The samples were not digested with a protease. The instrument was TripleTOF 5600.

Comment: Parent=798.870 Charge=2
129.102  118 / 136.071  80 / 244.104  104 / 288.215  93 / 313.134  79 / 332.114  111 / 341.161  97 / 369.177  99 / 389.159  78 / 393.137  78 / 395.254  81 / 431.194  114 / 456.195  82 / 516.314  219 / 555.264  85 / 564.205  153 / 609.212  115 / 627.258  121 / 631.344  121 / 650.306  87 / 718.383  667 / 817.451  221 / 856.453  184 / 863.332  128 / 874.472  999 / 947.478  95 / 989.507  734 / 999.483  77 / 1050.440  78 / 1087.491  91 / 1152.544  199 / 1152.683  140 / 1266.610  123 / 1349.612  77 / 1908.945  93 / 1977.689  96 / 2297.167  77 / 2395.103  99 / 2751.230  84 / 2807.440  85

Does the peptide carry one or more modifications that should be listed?
No, there is none to report.

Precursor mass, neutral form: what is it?
1595.725 Da. Working: subtract the proton mass 1.00728 from the m/z, then multiply by 2.

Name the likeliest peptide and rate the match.
  SDENYNGVSDVELR, 0.99

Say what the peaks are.
y8 at 874.472, y6 at 718.383, y7 at 817.451, y4 at 516.314, y8-H2O at 856.453, y5 at 631.344, b5 at 609.212, b3 at 332.114, y2 at 288.215

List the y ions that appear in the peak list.
y2, y4, y5, y6, y7 and y8.

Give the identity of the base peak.
For m/z 874.472, the assignment is y8: the last 8 residues (GVSDVELR), charge 1+.

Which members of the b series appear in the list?
b3 and b5.

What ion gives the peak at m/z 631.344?
The annotation at m/z 631.344 is y5, which stands for the last 5 residues (DVELR), charge 1+.